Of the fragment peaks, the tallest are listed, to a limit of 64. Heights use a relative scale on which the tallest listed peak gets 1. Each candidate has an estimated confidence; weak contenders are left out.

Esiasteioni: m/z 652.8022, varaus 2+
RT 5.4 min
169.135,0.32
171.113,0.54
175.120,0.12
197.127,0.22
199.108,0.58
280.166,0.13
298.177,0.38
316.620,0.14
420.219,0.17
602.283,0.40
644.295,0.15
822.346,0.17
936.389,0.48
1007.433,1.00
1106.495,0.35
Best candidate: TPVANNC[Carbamidomethyl]QGSTR [almost certain]
Modifications: carbamidomethylation on C7 | Chemical formula: C50H85N19O20S | Intensity explained: 97% | Bonds covered: 7 of 11 | Species: Myxococcus xanthus | Residues the ladder does not order: N6-Q8, G9-T11
Fragment annotation:
y9	1007.43
b2	199.11
a2	171.11
y8	936.39
y11++	602.28
b3	298.18
y10	1106.50
internal-PV-CO	169.14
internal-PV	197.13
y7	822.35
y4	420.22
prec-NH3++	644.30
b3-H2O	280.17
y1	175.12

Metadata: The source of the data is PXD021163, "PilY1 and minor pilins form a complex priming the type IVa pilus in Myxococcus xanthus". Sampled organism(s): Myxococcus xanthus DK 1622. Sample conditions: strain: DK1622 derivative. Enzyme used for proteolysis: trypsin. Measured on Q Exactive.